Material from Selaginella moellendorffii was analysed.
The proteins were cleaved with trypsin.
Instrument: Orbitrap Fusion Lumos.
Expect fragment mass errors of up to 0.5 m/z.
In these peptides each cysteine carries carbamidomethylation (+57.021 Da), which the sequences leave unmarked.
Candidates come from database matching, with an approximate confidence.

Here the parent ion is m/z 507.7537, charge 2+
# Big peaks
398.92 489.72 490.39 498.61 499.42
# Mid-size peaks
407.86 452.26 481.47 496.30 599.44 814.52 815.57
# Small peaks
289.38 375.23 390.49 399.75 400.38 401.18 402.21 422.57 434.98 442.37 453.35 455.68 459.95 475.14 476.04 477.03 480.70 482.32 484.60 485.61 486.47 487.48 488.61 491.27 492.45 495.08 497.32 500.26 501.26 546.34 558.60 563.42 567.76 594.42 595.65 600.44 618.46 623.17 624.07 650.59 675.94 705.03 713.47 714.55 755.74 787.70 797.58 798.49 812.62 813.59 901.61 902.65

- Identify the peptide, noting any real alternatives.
  * LSTNFYNR (near certain)

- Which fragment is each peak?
  289.38	y2
452.26	y3
599.44	y4
713.47	y5
814.52	y6
407.86	y6^2
901.61	y7
563.42	b5
398.92	y6-H2O^2
546.34	b5-NH3
498.61	prec-H2O^2
453.35	y3 iso1
600.44	y4 iso1
815.57	y6 iso1
902.65	y7 iso1

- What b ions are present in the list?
  b5.

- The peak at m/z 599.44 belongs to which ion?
  mz=599.44; ion=y4; description=the last 4 residues (FYNR), charge 1+

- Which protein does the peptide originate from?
  2-on-2 hemoglobin (SELMODRAFT_133662, D8T7E2), residues 39 to 46; number of other genes with the same peptide: 1.

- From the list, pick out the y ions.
  y2, y3, y4, y5, y6 and y7.